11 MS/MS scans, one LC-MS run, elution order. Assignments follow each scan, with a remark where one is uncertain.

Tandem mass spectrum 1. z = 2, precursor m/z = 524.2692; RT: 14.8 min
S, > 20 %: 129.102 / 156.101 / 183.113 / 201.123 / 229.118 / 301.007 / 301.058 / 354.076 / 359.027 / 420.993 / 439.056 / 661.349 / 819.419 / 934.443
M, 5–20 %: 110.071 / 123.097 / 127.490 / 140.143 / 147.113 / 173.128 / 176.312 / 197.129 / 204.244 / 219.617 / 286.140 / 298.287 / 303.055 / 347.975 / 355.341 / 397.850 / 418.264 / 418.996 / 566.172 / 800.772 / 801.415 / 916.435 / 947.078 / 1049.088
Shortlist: {"LDGTENK[Lactyl]AK": 0.90}
PTMs: lactylation on K7
Elemental formula: C43H74N12O18
Explained peaks: 819.419 y7, 934.443 y8, 201.123 a2, 129.102 y1-H2O, 661.349 y5, 229.118 b2, 916.435 y8-H2O, 801.415 y7-H2O, 286.140 b3, 418.264 y3, 147.113 y1

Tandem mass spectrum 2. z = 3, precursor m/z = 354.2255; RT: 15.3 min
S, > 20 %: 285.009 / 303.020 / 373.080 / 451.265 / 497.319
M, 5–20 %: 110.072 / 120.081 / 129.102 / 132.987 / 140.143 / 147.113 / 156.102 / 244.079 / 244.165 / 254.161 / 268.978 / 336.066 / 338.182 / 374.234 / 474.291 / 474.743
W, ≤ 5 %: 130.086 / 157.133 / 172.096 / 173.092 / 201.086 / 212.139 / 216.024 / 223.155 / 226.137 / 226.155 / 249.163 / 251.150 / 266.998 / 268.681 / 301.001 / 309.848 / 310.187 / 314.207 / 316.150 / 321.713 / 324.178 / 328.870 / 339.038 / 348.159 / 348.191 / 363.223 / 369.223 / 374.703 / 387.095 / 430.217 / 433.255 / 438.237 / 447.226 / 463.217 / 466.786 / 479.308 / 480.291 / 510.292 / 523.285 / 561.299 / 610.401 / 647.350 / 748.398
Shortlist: {"LK[Lactyl]HIPRPK": 0.90}
PTMs: lactylation on K2
Elemental formula: C49H85N15O11
Explained peaks: 497.319 y4, 451.265 b3, 110.072 immonium H, 244.165 y2, 147.113 y1, 474.291 y7++, 129.102 y1-H2O, 374.234 y6++, 610.401 y5, 433.255 b3-H2O, 130.086 y1-NH3, 249.163 y4++, 314.207 b2, 480.291 y4-NH3, 479.308 y4-H2O, 226.155 y2-H2O, 226.137 b3++

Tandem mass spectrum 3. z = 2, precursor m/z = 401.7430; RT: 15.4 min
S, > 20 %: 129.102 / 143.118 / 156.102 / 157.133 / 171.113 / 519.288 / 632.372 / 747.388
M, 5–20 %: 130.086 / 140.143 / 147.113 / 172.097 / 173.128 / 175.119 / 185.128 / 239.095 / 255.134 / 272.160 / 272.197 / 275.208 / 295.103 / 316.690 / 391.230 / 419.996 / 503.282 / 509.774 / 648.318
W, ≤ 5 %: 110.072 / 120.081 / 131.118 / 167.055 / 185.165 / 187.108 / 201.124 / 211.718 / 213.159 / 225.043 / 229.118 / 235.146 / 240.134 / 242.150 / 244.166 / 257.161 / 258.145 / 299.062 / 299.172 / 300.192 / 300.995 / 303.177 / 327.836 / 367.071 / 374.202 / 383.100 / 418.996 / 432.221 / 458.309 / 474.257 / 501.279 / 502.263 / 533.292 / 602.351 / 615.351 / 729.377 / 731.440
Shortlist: {"AVSLREK": 0.50, "AVISK[Lactyl]GR": 0.10, "something unlisted": 0.40}
The evidence is split between these peptides.
Explained peaks for the leading candidate: 632.372 y5, 143.118 a2, 171.113 b2, 129.102 y1-H2O, 316.690 y5++, 147.113 y1, 130.086 y1-NH3, 300.192 internal VSL, 258.145 b3, 731.440 y6, 615.351 y5-NH3, 240.134 b3-H2O

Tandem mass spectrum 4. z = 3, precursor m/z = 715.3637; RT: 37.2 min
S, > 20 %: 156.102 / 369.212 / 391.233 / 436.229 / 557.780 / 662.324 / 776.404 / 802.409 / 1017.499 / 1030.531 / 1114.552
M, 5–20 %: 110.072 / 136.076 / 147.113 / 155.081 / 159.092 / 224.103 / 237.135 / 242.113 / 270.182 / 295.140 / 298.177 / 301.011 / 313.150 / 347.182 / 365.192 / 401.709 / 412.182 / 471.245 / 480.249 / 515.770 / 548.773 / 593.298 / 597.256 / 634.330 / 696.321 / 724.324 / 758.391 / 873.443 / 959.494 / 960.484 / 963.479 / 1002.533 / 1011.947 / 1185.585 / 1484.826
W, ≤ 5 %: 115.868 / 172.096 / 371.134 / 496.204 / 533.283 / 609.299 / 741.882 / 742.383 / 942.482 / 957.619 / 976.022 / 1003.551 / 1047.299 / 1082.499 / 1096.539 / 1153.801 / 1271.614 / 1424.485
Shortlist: {"HVQAPEPK[Lactyl]APGSAPAQDPFK": 0.90}
PTMs: lactylation on K8
Elemental formula: C96H146N26O30
Explained peaks: 1114.552 y11, 802.409 y7, 557.780 y11++, 662.324 b6, 1030.531 b9, 436.229 b4, 391.233 y3, 369.212 internal PK[Lactyl]A, 1017.499 y10, 298.177 internal PK[Lactyl], 959.494 b8, 313.150 internal APGS, 960.484 y9, 593.298 y12++, 412.182 internal PAQD, 1185.585 y12, 155.081 internal PG, 242.113 internal PGS, 471.245 b8-H2O++, 873.443 y8, 1002.533 a9, 110.072 immonium H, 548.773 y11-H2O++, 515.770 b9++, 634.330 a6, 224.103 internal PGS-H2O, 480.249 b8++, 347.182 b3-H2O, 401.709 y7++, 147.113 y1, 365.192 b3, 237.135 b2, 270.182 internal PK[Lactyl]-CO, 742.383 y14++ M+1, 533.283 b5, 1096.539 y11-H2O, 741.882 y14++

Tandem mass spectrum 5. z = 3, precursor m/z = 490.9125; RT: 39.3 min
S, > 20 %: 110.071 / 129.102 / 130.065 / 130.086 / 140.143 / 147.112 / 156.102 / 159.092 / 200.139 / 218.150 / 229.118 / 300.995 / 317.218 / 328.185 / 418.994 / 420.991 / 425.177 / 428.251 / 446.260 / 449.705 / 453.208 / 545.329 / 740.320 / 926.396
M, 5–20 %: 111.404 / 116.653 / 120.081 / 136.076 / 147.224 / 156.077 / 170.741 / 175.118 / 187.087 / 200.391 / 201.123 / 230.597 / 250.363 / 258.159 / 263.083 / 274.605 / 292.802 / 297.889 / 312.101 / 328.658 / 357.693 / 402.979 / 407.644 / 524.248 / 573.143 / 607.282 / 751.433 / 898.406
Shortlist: {"DK[Lactyl]HATDWVEVAK": 0.90}
PTMs: lactylation on K2
Elemental formula: C65H99N17O22
Explained peaks: 446.260 y4, 545.329 y5, 159.092 immonium W, 740.320 b6, 147.112 y1, 218.150 y2, 129.102 y1-H2O, 926.396 b7, 317.218 y3, 229.118 internal VE, 453.208 b3, 428.251 y4-H2O, 130.086 y1-NH3, 425.177 internal HATD, 200.139 y2-H2O, 110.071 immonium H, 328.185 internal VEV, 357.693 y6-NH3++, 201.123 y2-NH3, 898.406 a7, 524.248 b4, 607.282 b5-H2O

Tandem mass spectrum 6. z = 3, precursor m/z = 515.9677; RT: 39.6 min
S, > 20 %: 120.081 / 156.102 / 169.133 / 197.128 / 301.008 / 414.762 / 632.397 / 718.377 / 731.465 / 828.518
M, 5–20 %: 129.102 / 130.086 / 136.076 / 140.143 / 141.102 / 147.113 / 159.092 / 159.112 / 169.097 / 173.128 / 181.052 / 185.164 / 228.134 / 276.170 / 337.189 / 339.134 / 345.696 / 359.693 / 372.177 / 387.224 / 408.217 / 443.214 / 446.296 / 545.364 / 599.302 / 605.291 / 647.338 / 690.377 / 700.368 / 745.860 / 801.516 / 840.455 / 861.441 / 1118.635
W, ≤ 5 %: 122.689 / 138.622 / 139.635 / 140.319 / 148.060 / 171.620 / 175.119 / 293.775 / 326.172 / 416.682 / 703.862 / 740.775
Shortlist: {"FKEELAPVSVK[Lactyl]VK": 0.90}
PTMs: lactylation on K11
Elemental formula: C72H120N16O21
Explained peaks: 632.397 y5, 414.762 y7++, 828.518 y7, 731.465 y6, 169.133 internal PV-CO, 718.377 b6, 120.081 immonium F, 197.128 internal PV, 446.296 y3, 129.102 y1-H2O, 408.217 b7++, 147.113 y1, 647.338 b5, 545.364 y4, 387.224 internal SVK[Lactyl], 169.097 internal AP, 141.102 internal AP-CO, 443.214 internal EELA, 372.177 internal EEL, 276.170 b2, 700.368 b6-H2O, 690.377 a6, 359.693 b6++, 130.086 y1-NH3

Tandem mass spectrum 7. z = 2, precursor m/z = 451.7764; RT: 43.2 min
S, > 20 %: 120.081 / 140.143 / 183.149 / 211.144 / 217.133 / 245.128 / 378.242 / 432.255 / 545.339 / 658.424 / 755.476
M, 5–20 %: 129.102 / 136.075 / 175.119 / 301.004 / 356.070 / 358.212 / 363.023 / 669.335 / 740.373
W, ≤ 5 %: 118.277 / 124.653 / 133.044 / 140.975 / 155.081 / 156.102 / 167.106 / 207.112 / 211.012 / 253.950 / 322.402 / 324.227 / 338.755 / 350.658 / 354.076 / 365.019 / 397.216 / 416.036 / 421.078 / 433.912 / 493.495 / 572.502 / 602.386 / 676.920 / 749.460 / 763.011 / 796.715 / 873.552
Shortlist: {"FPIIGK[Lactyl]R": 0.90}
PTMs: lactylation on K6
Elemental formula: C43H71N11O10
Explained peaks: 545.339 y4, 658.424 y5, 378.242 y6++, 120.081 immonium F, 432.255 y3, 183.149 internal PI-CO, 217.133 a2, 755.476 y6, 211.144 internal PI, 245.128 b2, 175.119 y1, 358.212 b3, 324.227 internal PII

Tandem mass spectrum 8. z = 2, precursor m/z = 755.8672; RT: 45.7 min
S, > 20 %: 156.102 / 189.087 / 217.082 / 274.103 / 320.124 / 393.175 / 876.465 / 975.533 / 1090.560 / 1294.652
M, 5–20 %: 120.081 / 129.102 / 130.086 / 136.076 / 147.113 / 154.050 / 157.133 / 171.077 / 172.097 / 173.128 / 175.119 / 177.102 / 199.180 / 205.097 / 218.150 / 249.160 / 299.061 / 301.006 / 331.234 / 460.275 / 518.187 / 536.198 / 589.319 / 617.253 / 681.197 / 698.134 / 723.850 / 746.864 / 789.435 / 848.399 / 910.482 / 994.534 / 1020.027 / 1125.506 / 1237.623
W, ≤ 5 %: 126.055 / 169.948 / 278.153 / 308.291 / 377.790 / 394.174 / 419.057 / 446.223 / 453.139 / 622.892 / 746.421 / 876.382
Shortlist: {"SEGFDVSK[Lactyl]EELAK": 0.90}
PTMs: lactylation on K8
Elemental formula: C65H103N15O26
Explained peaks: 876.465 y7, 1090.560 y9, 1294.652 y11, 217.082 b2, 189.087 a2, 274.103 b3, 975.533 y8, 320.124 internal GFD, 789.435 y6, 1237.623 y10, 147.113 y1, 120.081 immonium F, 589.319 y5, 460.275 y4, 536.198 b5, 518.187 b5-H2O, 177.102 internal GF-CO, 218.150 y2, 129.102 y1-H2O, 205.097 internal GF, 331.234 y3, 617.253 b6-H2O, 746.864 precursor-H2O++, 130.086 y1-NH3

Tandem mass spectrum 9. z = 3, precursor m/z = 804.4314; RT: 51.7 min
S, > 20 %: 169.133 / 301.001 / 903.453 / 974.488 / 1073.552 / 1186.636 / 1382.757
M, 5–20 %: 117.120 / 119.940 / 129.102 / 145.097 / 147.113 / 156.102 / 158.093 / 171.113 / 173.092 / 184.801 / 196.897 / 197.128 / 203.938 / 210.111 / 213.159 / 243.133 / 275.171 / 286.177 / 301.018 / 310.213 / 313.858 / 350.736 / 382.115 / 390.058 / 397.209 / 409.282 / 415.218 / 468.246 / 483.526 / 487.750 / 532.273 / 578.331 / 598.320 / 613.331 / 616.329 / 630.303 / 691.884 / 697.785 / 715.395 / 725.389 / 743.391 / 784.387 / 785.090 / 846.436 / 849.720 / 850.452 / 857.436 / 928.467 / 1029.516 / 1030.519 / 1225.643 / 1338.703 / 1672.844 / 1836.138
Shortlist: {"TAIEASGLGQTPVLVAGNK[Lactyl]EQQK": 0.90}
PTMs: lactylation on K19
Elemental formula: C103H175N29O37
Explained peaks: 903.453 y7, 974.488 y8, 1073.552 y9, 169.133 internal PV-CO, 1186.636 y10, 1382.757 y12, 846.436 y6, 1030.519 b11 M+1, 743.391 b8, 173.092 b2, 1029.516 b11, 928.467 b10, 197.128 internal PV, 147.113 y1, 532.273 y4, 1225.643 b13, 129.102 y1-H2O, 409.282 internal PVLV, 691.884 y12++, 725.389 b8-H2O, 487.750 y8++, 310.213 internal PVL, 213.159 internal VL, 145.097 a2, 286.177 b3, 415.218 b4, 275.171 y2, 397.209 b4-H2O, 715.395 a8, 630.303 b7, 243.133 internal IE, 1338.703 b14, 171.113 internal GL, 468.246 b5-H2O

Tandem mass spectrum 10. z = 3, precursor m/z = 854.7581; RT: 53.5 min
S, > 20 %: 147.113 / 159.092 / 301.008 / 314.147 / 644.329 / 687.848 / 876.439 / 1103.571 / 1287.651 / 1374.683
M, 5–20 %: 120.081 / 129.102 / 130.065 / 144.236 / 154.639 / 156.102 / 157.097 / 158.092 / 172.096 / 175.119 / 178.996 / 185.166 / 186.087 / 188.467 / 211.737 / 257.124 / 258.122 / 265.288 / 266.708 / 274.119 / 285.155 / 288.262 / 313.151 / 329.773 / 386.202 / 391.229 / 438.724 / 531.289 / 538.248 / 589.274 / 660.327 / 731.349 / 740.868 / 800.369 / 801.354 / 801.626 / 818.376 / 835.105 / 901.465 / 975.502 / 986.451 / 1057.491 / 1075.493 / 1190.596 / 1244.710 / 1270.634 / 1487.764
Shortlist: {"NAQQFAASWALSPSGAVK[hydroxyisobutyryl]EQQQK isolated at M+2": 0.40, "something unlisted": 0.60}
Explained peaks: 159.092 immonium W, 147.113 y1, 314.147 b3, 660.327 y5, 129.102 y1-H2O, 731.349 b7, 120.081 immonium F, 1075.493 b10, 531.289 y4, 800.369 b8-H2O, 1057.491 b10-H2O, 158.092 a2, 801.354 b8-NH3, 313.151 internal PSGA, 986.451 b9-H2O, 186.087 b2, 589.274 b5, 818.376 b8, 386.202 y3-NH3

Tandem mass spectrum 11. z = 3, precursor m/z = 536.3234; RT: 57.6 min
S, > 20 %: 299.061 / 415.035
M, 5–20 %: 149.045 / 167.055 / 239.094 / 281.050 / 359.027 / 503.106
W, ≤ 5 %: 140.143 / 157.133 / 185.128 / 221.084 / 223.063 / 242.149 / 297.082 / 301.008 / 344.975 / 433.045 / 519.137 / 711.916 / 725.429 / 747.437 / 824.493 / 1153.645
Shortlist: {"IAGLVEK[Lactyl]VLSHQLK": 0.35, "something unlisted": 0.65}
Explained peaks: 711.916 y12++, 747.437 y13++, 157.133 a2, 725.429 y6, 185.128 b2, 242.149 b3, 824.493 y7, 1153.645 y9

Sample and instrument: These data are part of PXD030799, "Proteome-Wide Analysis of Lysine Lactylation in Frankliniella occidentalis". The sample was taken from Frankliniella sp. BIOUG14947-G11. Survey of lysine lactylation across the proteome of the western flower thrips, a vector of plant viruses. Whole thrips proteins were digested and lactylated peptides were enriched with an anti-lactyllysine antibody; there are no experimental groups. Whole thrips ground in liquid nitrogen, urea lysis, TCA precipitation, trypsin digestion, anti-L-lactyllysine antibody immunoaffinity enrichment; nanoLC reversed-phase C18, 60 min gradient, Orbitrap data-dependent MS/MS (HCD). Recorded for this sample: material: whole insect; extract: anti-lactyllysine immunoaffinity enrichment. Proteolytic enzyme: trypsin. Mass spectrometer Q Exactive HF, fragmentation HCD.